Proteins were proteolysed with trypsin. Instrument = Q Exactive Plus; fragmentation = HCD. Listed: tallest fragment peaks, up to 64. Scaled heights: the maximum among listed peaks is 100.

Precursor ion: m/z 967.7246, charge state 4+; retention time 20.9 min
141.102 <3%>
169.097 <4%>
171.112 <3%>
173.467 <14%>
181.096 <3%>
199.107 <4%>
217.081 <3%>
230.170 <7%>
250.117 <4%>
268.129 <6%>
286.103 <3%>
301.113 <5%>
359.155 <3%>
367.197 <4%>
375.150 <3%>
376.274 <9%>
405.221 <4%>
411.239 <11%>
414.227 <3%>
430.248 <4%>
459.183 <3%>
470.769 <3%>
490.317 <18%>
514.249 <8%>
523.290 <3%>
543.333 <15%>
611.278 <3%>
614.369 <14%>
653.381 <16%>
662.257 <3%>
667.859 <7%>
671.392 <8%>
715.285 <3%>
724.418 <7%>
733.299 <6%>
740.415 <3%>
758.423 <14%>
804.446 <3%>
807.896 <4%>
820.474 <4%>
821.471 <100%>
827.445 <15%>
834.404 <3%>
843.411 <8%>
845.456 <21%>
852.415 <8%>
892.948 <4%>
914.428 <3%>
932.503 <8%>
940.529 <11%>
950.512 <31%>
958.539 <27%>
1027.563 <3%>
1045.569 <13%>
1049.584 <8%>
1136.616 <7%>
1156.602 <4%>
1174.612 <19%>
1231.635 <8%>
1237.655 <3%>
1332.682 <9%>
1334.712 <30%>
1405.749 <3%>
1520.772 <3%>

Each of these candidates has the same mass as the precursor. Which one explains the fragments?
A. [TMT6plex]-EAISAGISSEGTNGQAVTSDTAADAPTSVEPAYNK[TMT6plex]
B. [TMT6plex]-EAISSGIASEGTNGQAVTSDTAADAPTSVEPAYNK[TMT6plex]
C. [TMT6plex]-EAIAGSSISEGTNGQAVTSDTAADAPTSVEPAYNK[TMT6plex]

C

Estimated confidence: 90%
Annotated peaks: internal-AP-CO at 141.102, internal-AP at 169.097, internal-AV at 171.112, internal-PT-H2O at 181.096, internal-PT at 199.107, internal-SE at 217.081, tag ion at 230.170, internal-DTAA at 359.155, internal-SEGT at 375.150, y1 at 376.274, y5 2+ at 411.239, b2 at 430.248, y2 at 490.317, internal-PTSVE at 514.249, b3 at 543.333, b4 at 614.369, y3 at 653.381, y10 2+ at 667.859, b5 at 671.392, y4 at 724.418, b6-H2O at 740.415, b6 at 758.423, y5-NH3 at 804.446, y5 at 821.471, b7-H2O at 827.445, b7 at 845.456, y6-H2O at 932.503, b8-H2O at 940.529, y6 at 950.512, b8 at 958.539, b9-H2O at 1027.563, b9 at 1045.569, y7 at 1049.584, y8 at 1136.616, b10-H2O at 1156.602, b10 at 1174.612, b11 at 1231.635, y9 at 1237.655, b12 at 1332.682, y10 at 1334.712, y11 at 1405.749, y12 at 1520.772